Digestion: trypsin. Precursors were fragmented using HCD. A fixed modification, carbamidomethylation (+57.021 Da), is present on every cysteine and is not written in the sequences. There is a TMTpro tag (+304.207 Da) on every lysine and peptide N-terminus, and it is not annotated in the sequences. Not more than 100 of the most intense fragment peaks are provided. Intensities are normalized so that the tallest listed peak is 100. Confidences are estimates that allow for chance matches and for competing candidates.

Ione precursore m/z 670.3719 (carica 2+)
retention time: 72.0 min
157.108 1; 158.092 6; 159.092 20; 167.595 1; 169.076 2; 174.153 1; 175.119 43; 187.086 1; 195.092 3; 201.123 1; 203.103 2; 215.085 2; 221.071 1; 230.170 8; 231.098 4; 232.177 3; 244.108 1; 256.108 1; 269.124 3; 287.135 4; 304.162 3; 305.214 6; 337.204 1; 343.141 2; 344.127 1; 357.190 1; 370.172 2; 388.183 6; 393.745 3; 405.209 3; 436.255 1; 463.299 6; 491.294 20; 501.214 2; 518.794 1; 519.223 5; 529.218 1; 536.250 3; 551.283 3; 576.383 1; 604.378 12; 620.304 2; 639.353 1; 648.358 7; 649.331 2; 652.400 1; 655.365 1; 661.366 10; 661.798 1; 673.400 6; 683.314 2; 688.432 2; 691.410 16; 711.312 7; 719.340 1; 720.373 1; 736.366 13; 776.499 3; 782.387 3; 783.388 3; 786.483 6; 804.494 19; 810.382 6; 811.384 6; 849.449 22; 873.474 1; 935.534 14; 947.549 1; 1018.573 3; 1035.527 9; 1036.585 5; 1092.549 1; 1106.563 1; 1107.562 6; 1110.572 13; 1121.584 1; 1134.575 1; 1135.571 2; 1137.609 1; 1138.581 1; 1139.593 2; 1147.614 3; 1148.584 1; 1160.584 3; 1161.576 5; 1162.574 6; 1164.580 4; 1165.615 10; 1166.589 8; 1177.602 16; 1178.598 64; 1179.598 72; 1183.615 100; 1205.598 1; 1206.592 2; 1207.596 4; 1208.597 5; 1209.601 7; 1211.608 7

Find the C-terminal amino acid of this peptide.
That is arginine (R).

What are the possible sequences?
WISIMTER 99%

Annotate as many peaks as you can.
- 157.108: y1-H2O
- 158.092: y1-NH3
- 159.092: Imm-W
- 175.119: y1
- 287.135: y2-NH3
- 304.162: y2
- 305.214: intact tag
- 388.183: y3-NH3
- 405.209: y3
- 463.299: a1
- 491.294: b1
- 519.223: y4-NH3
- 536.250: y4
- 576.383: a2
- 604.378: b2
- 649.331: y5
- 661.366: prec-H2O 2+
- 673.400: b3-H2O
- 691.410: b3
- 719.340: y6-NH3
- 736.366: y6
- 776.499: a4
- 786.483: b4-H2O
- 804.494: b4
- 849.449: y7
- 935.534: b5
- 1018.573: b6-H2O
- 1036.585: b6
- 1147.614: b7-H2O
- 1165.615: b7